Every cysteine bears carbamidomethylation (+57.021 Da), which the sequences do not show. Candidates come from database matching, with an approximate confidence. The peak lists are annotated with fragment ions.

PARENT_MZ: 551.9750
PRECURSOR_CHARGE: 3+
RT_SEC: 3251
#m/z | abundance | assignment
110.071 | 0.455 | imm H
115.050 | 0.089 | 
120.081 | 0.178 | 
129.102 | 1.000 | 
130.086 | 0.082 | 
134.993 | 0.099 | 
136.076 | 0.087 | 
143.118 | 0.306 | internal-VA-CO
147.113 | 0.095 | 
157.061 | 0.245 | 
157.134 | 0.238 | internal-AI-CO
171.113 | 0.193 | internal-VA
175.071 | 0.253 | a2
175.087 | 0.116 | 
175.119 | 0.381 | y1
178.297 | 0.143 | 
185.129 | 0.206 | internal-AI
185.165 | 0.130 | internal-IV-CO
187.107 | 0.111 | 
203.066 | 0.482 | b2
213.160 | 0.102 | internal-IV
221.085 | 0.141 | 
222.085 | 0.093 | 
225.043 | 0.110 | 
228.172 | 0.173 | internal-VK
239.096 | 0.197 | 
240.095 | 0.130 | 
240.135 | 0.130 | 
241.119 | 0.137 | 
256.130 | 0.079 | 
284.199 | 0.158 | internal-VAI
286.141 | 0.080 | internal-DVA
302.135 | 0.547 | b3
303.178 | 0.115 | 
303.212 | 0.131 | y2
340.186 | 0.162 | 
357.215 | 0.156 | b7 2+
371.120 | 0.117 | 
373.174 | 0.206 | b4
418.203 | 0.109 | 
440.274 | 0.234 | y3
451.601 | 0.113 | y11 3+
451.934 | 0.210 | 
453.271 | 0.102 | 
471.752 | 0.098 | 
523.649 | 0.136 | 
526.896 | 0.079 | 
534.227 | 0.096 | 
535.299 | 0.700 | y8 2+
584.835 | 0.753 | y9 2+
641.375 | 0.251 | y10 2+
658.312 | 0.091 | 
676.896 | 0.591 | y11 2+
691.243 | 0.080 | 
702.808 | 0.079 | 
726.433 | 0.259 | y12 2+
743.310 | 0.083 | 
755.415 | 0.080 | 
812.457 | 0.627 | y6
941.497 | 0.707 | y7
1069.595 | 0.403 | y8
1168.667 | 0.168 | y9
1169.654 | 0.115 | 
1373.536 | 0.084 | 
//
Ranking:
1) SDVAIVKEGW[+15.9949]LHKR (0.70)
Neutral mass: 1652.903 Da

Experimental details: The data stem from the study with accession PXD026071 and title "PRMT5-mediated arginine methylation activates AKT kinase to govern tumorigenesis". The sample is from Homo sapiens. Conditions of this sample: strain: HEK293T; material: cells; genotype: HA-AKT1 overexpression; time: 48 h post transfection; extract: HA immunoprecipitation, AKT1 gel band. Digest: trypsin. Which instrument and fragmentation? Orbitrap Fusion Lumos and HCD.